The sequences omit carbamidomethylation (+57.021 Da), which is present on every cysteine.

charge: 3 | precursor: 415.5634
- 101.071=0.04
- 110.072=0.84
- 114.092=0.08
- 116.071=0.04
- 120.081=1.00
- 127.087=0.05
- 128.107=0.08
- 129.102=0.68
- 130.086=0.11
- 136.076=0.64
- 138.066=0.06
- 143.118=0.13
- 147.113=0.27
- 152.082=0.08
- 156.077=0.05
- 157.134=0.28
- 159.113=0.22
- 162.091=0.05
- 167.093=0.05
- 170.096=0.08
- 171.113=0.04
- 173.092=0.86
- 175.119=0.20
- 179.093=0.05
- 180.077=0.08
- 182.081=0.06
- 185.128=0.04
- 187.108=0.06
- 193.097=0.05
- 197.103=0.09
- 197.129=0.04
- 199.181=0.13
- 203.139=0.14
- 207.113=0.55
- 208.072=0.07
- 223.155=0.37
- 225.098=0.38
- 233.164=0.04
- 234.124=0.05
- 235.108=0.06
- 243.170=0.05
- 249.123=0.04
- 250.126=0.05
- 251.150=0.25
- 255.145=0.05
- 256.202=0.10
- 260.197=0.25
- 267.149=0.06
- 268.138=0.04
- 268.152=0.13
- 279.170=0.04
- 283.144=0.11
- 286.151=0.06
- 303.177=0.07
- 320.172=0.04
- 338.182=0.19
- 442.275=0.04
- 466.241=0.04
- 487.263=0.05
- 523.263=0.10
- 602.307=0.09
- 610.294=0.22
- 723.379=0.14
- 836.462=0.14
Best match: AISHLISGYQR, confident, 99%
Formula: C55H89N17O16 | Theoretical neutral mass: 1243.6673 Da | Explained intensity: 29% | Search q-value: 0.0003 | From protein: Pregnancy zone protein (LOC100061763, F6REX3) | Location: 1010-1020 | Organism: Equus caballus | Precursor neutral mass: 1243.668 Da
Fragment assignments: {"101.071": "imm Q", "110.072": "imm H", "136.076": "imm Y", "157.134": "a2", "175.119": "y1", "185.128": "b2", "286.151": "y2-NH3", "303.177": "y2", "320.172": "int. ISH-H2O", "338.182": "int. ISH", "466.241": "y3", "487.263": "y8 2+", "523.263": "y4", "610.294": "y5", "723.379": "y6", "836.462": "y7"}

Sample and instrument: The analysed material came from Equus caballus. Experimental condition: material: synovial fluid; extract: ProteoMiner depleted. Protease used: trypsin. Note that the instrument was Q Exactive.